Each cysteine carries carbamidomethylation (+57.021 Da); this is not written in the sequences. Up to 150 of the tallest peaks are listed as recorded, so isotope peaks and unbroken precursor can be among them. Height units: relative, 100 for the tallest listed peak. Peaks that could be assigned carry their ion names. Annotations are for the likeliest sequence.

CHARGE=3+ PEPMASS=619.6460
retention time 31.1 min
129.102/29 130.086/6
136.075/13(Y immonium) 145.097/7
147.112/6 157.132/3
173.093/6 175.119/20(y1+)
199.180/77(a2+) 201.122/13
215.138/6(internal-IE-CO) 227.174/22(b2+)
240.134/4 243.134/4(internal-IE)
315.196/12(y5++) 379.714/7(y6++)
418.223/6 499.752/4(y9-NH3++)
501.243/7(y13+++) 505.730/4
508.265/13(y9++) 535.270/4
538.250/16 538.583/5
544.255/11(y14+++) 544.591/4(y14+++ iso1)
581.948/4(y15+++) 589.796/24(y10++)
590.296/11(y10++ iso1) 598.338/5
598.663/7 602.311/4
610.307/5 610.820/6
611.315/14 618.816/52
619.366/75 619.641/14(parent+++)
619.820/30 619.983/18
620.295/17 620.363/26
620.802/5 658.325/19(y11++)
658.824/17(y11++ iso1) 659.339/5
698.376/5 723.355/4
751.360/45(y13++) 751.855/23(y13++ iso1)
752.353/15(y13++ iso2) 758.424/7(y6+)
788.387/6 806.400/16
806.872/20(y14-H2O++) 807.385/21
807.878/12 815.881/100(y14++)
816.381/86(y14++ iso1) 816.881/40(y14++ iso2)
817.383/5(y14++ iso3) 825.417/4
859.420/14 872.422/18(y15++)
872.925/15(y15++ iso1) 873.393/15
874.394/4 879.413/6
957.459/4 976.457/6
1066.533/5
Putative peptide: LIEGEHYAADEVAQRR
Match probability: 0.99
Modifications: none
Monoisotopic mass: 1855.9177 Da
Mass error: -0.8 ppm
Matched intensity: 57%
Bonds covered: 9 of 15
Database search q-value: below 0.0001

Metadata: Species sampled: Nasonia vitripennis. Enzymatic digestion was performed using trypsin. The experiment used Q Exactive HF as its mass spectrometer.